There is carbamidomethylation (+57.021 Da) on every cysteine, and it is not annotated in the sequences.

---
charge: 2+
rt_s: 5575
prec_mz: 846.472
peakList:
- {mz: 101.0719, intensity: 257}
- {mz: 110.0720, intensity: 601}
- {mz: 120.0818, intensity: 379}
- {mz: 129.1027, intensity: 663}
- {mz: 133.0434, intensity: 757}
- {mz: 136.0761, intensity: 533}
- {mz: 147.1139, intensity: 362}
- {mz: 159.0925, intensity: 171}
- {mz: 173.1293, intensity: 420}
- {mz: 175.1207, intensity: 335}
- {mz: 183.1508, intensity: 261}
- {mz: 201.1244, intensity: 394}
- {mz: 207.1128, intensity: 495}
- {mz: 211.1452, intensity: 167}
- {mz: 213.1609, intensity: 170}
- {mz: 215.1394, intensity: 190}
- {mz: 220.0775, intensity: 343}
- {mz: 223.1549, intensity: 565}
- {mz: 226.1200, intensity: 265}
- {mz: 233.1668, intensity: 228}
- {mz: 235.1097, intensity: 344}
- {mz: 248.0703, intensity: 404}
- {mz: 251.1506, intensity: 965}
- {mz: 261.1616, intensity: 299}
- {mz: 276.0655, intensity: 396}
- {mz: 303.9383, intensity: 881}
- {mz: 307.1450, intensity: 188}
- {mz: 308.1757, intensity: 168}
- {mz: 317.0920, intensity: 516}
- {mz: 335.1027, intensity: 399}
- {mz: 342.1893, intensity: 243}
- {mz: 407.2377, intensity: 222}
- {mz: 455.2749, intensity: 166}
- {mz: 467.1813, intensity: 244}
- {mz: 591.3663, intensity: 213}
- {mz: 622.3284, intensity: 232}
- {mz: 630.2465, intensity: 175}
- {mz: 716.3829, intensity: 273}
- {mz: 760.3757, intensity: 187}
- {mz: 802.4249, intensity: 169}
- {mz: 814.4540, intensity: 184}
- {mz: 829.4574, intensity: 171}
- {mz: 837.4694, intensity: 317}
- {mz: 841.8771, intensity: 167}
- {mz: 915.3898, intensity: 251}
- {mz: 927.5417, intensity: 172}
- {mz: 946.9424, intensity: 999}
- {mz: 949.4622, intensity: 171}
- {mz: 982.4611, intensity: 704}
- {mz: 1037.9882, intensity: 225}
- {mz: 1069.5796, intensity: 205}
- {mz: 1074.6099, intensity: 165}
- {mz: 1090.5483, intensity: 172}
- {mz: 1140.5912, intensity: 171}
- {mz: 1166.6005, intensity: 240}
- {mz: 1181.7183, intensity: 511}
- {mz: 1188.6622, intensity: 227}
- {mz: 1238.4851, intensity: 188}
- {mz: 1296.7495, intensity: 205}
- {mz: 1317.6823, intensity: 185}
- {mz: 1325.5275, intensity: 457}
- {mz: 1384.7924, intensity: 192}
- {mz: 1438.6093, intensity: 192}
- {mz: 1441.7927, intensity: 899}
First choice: HLGPVNFLVNAAGINR
Probability: 90%
Alternatives: none found
Mods: none | Cleavages seen: 7 of 15 | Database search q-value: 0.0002 | Protein: 3-oxoacyl-[acyl-carrier-protein] reductase (Cbr4, Q91VT4) | Organism: Mus musculus | Observed mass: 1690.929 Da
Fragment matches:
251.15	b(2)
1441.79	y(14)
110.07	Imm-H
223.15	a(2)
120.08	Imm-F
175.12	y(1)
837.47	precursor-H2O++
1188.66	y(11)
1384.79	y(13)
814.45	y(8)
927.54	y(9)
308.18	b(3)
1074.61	y(10)

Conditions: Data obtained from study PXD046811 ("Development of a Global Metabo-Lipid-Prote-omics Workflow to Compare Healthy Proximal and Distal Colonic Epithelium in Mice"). Species sampled: Mus musculus. Conditions of this sample: genotype: wild type; health: healthy. For digestion, trypsin was used. Instrument: Q Exactive HF-X, HCD.